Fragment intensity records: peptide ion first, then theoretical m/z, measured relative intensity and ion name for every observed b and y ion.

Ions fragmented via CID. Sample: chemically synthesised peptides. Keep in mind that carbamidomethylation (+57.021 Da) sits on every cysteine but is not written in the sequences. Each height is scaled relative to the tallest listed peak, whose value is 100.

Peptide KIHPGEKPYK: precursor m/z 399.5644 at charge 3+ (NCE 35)
147.113; 7 y1
242.186; 4 b2
267.163; 6 b5^2
268.166; 5 y4^2
310.176; 9 y2
331.685; 10 b6^2
332.687; 10 y5^2
361.198; 11 y6^2
379.245; 45 b3
395.732; 1 b7^2
407.229; 14 y3
409.724; 100 y7^2
444.259; 22 b8^2
476.298; 19 b4
478.253; 48 y8^2
525.790; 34 b9^2
534.795; 73 y9^2
535.324; 73 y4
662.362; 4 b6
664.366; 3 y5
721.388; 4 y6
790.457; 3 b7
818.441; 5 y7
955.500; 1 y8

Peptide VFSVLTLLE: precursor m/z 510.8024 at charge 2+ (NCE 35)
148.060; 10 y1
247.144; 6 b2
261.145; 20 y2
334.176; 7 b3
374.229; 87 y3
433.245; 27 b4
475.276; 82 y4
546.329; 55 b5
588.360; 25 y5
647.376; 100 b6
687.429; 9 y6
760.460; 23 b7
774.461; 6 y7
873.544; 42 b8
921.529; 1 y8

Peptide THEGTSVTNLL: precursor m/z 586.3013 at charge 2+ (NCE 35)
239.114; 1 b2
245.186; 5 y2
356.667; 1 b7^2
359.229; 2 y3
368.156; 1 b3
407.190; 1 b8^2
425.178; 1 b4
460.277; 7 y4
464.212; 11 b9^2
520.754; 100 b10^2
526.226; 3 b5
535.777; 1 y10^2
559.345; 4 y5
613.258; 1 b6
646.377; 1 y6
712.326; 11 b7
747.425; 1 y7
804.446; 1 y8
813.374; 6 b8
927.417; 13 b9
933.489; 1 y9
1040.501; 4 b10

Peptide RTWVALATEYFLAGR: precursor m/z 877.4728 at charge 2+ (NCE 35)
258.156; 2 b2
303.178; 4 y3
416.262; 8 y4
428.222; 2 y7^2
444.235; 4 b3
450.259; 2 b8^2
514.264; 2 y9^2
514.780; 2 b9^2
543.304; 8 b4
563.330; 7 y5
596.311; 5 b10^2
606.325; 2 y11^2
614.341; 16 b5
655.859; 2 y12^2
669.846; 3 b11^2
726.388; 87 b12^2
726.393; 87 y6
727.425; 40 b6
790.417; 3 b14^2
798.462; 21 b7
799.422; 6 y14^2
855.436; 92 y7
899.510; 9 b8
956.484; 26 y8
1027.521; 40 y9
1028.552; 100 b9
1140.605; 29 y10
1191.616; 34 b10
1211.642; 46 y11
1310.710; 30 y12
1338.684; 32 b11
1451.768; 18 b12
1496.790; 37 y13
1522.805; 9 b13
1579.827; 28 b14
1597.837; 51 y14

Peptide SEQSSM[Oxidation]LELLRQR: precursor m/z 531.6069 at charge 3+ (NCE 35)
152.092; 1 y2^2
175.119; 1 y1
217.082; 12 b2
230.143; 1 y3^2
286.685; 1 y4^2
303.178; 1 y2
343.227; 1 y5^2
345.140; 3 b3
407.748; 1 y6^2
432.173; 2 b4
464.290; 2 y7^2
537.808; 1 y8^2
572.363; 1 y4
581.324; 9 y9^2
624.840; 40 y10^2
645.822; 1 b11^2
666.240; 1 b6
685.447; 1 y5
688.869; 100 y11^2
709.851; 1 b12^2
753.391; 1 y12^2
779.324; 1 b7
814.489; 1 y6
908.367; 1 b8
927.573; 1 y7
1021.451; 1 b9
1074.609; 1 y8
1134.535; 1 b10

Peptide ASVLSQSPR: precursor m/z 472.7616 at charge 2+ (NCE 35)
159.076; 2 b2
175.119; 5 y1
244.135; 1 y4^2
258.145; 21 b3
272.172; 25 y2
287.651; 1 y5^2
344.193; 6 y6^2
359.204; 33 y3
371.229; 38 b4
393.727; 28 y7^2
437.243; 5 y8^2
458.261; 18 b5
487.262; 31 y4
574.294; 100 y5
586.320; 17 b6
673.352; 16 b7
687.378; 60 y6
770.404; 2 b8
786.447; 6 y7

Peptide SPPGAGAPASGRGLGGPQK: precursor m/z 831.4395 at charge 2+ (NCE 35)
275.171; 1 y2
282.145; 1 b3
339.166; 1 b4
372.224; 4 y3
410.203; 6 b5
429.246; 3 y4
435.251; 1 y9^2
467.225; 3 b6
486.267; 9 y5
514.286; 1 y11^2
532.268; 1 b13^2
538.262; 24 b7
562.812; 4 y12^2
598.331; 3 y13^2
599.351; 2 y6
617.320; 1 b15^2
626.841; 9 y14^2
635.315; 1 b8
656.373; 6 y7
662.360; 6 y15^2
690.871; 3 y16^2
694.357; 1 b17^2
706.352; 3 b9
739.397; 89 y17^2
758.387; 16 b18^2
787.924; 43 y18^2
793.384; 2 b10
812.474; 1 y8
850.405; 1 b11
869.495; 6 y9
956.527; 7 y10
1006.506; 4 b12
1027.564; 3 y11
1063.528; 2 b13
1124.617; 100 y12
1176.612; 9 b14
1195.654; 7 y13
1233.633; 6 b15
1252.676; 20 y14
1290.655; 6 b16
1323.713; 2 y15
1380.734; 16 y16
1387.708; 1 b17
1477.787; 32 y17
1515.766; 1 b18

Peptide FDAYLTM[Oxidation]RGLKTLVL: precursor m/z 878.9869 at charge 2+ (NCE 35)
263.103; 6 b2
334.140; 9 b3
344.254; 1 y3
372.255; 1 y7^2
445.302; 3 y4
450.305; 1 y8^2
497.203; 5 b4
536.250; 2 b9^2
573.397; 10 y5
574.347; 4 y10^2
610.287; 6 b5
630.889; 4 y11^2
656.840; 9 b11^2
686.481; 2 y6
707.363; 26 b12^2
711.335; 3 b6
712.421; 7 y12^2
743.503; 3 y7
747.939; 67 y13^2
763.905; 45 b13^2
805.453; 6 y14^2
813.440; 55 b14^2
858.370; 4 b7
899.604; 4 y8
1014.471; 11 b8
1046.639; 3 y9
1071.493; 5 b9
1147.687; 9 y10
1184.577; 100 b10
1260.771; 5 y11
1312.672; 19 b11
1413.719; 1 b12
1423.834; 1 y12
1494.871; 1 y13
1526.804; 1 b13
1625.872; 1 b14

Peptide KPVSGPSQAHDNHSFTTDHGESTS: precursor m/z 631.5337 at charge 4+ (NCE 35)
207.098; 4 y2
226.155; 2 b2
235.142; 1 b5^2
283.668; 1 b6^2
294.130; 3 y3
309.130; 1 y6^2
325.223; 2 b3
327.184; 4 b7^2
391.214; 2 b8^2
406.867; 1 b12^3
412.255; 1 b4
417.167; 2 y8^2
423.172; 1 y4
426.732; 1 b9^2
452.553; 14 b13^3
467.691; 4 y9^2
469.277; 5 b5
480.194; 3 y5
481.564; 19 b14^3
495.262; 4 b10^2
512.206; 2 y14^3
530.587; 14 b15^3
541.225; 1 y10^2
552.775; 27 b11^2
557.893; 2 y15^3
564.269; 5 b16^3
581.572; 10 y16^3
584.741; 8 y11^2
597.952; 1 b17^3
609.797; 15 b12^2
617.253; 10 y6
624.258; 3 y17^3
636.294; 5 b18^3
653.268; 4 y18^3
653.271; 4 y12^2
653.362; 4 b7
678.326; 32 b13^2
681.980; 3 b19^3
700.988; 5 b20^3
704.626; 3 y20^3
710.292; 21 y13^2
721.842; 13 b14^2
732.279; 16 y7
733.637; 12 y21^3
744.002; 30 b21^3
766.660; 16 y22^3
767.806; 51 y14^2
773.012; 40 b22^3
781.420; 9 b8
795.376; 100 b15^2
799.011; 73 y23^3
806.695; 57 b23^3
833.327; 13 y8
836.335; 11 y15^2
845.900; 2 b16^2
852.457; 5 b9
871.854; 8 y16^2
896.424; 2 b17^2
934.375; 22 y9
953.938; 8 b18^2
979.399; 2 y18^2
989.516; 1 b10
1022.467; 1 b19^2
1027.925; 1 y19^2
1056.436; 3 y20^2
1081.443; 12 y10
1099.952; 10 y21^2
1104.543; 1 b11
1115.499; 1 b21^2
1149.486; 1 y22^2
1168.475; 3 y11
1218.586; 1 b12
1305.534; 1 y12
1419.577; 1 y13
1442.677; 1 b14
1742.700; 1 y16

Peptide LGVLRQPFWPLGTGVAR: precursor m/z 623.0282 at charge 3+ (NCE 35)
175.119; 1 y1
246.156; 1 y2
252.150; 1 y5^2
270.181; 2 b3
270.187; 2 b5^2
334.216; 2 b6^2
337.203; 1 y7^2
345.224; 2 y3
383.265; 2 b4
385.730; 60 y8^2
402.246; 6 y4
456.277; 8 b8^2
478.769; 21 y9^2
503.294; 7 y5
539.366; 3 b5
549.316; 88 b9^2
552.303; 6 y10^2
560.315; 26 y6
597.843; 24 b10^2
600.830; 7 y11^2
654.385; 7 b11^2
664.859; 3 y12^2
667.425; 100 b6
673.399; 9 y7
682.896; 5 b12^2
733.419; 22 b13^2
761.930; 3 b14^2
764.478; 2 b7
770.452; 63 y8
799.452; 12 y14^2
811.464; 3 b15^2
877.497; 28 y16^2
911.546; 11 b8
956.531; 10 y9
1097.625; 22 b9
1103.600; 1 y10
1194.678; 1 b10
1307.762; 1 b11
1465.831; 1 b13
1597.896; 1 y14

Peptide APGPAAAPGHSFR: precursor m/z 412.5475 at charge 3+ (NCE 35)
169.097; 12 b2
175.119; 2 y1
205.113; 1 y3^2
226.119; 8 b3
273.643; 4 y4^2
302.154; 1 y5^2
322.187; 2 y2
323.171; 3 b4
350.680; 32 y6^2
386.198; 14 y7^2
394.208; 5 b5
409.219; 1 y3
421.717; 10 y8^2
457.236; 29 y9^2
457.728; 29 b11^2
465.246; 4 b6
505.762; 30 y10^2
531.262; 1 b12^2
534.273; 100 y11^2
536.283; 5 b7
546.278; 2 y4
582.799; 13 y12^2
603.300; 3 y5
633.336; 1 b8
690.357; 3 b9
700.353; 16 y6
771.390; 3 y7
827.416; 1 b10
842.427; 1 y8
913.464; 1 y9
914.448; 1 b11
1010.517; 1 y10